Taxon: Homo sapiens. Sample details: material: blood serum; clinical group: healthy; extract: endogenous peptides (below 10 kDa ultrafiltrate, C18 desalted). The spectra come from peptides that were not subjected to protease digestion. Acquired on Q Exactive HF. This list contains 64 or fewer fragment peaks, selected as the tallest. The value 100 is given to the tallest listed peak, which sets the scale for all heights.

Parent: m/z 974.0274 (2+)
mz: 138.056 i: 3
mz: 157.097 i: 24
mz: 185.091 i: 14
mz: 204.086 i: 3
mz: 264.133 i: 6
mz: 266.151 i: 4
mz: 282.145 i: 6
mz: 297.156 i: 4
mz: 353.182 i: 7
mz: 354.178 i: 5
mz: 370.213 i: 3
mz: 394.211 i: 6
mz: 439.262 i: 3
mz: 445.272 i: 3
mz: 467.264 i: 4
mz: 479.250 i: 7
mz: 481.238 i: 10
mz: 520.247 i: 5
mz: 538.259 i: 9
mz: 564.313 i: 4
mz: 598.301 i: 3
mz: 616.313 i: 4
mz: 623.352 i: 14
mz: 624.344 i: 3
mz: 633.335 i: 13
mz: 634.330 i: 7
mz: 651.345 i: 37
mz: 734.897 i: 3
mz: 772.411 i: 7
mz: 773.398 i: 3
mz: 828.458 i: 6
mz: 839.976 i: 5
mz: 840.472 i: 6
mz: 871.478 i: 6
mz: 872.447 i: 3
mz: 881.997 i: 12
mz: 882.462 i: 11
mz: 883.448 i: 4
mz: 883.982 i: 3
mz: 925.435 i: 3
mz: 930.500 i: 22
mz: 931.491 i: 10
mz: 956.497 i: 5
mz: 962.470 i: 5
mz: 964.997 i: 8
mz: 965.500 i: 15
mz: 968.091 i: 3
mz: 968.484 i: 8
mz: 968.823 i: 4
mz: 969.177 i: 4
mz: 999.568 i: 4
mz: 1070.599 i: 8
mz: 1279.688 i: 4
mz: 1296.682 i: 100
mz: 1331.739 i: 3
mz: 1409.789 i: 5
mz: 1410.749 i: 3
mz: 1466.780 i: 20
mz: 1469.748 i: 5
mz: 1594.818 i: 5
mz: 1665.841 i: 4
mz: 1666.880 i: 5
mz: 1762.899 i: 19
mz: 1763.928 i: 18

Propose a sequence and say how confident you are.
SPPAQGIPEAKVRHPLSY
Match confidence: high

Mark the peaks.
157.097 → a2
185.091 → b2
264.133 → b3-H2O
266.151 → PPA internal
282.145 → b3
297.156 → PAQ internal
353.182 → b4
354.178 → PAQG internal
394.211 → PPAQ internal
467.264 → PAQGI internal
479.250 → y4
481.238 → b5
520.247 → b6-H2O
538.259 → b6
564.313 → PPAQGI internal
598.301 → y5-H2O
616.313 → y5
623.352 → a7
633.335 → b7-H2O
634.330 → b7-NH3
651.345 → b7
734.897 → b14++
772.411 → y6
839.976 → b16++
840.472 → b16++ 13C
871.478 → y7
881.997 → y16++
930.500 → y17++
965.500 → parent-NH3++
999.568 → y8
1070.599 → y9
1279.688 → y11-NH3
1296.682 → y11
1331.739 → b13
1409.789 → y12

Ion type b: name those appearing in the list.
b2, b3, b4, b5, b6, b7, b13, b14 and b16.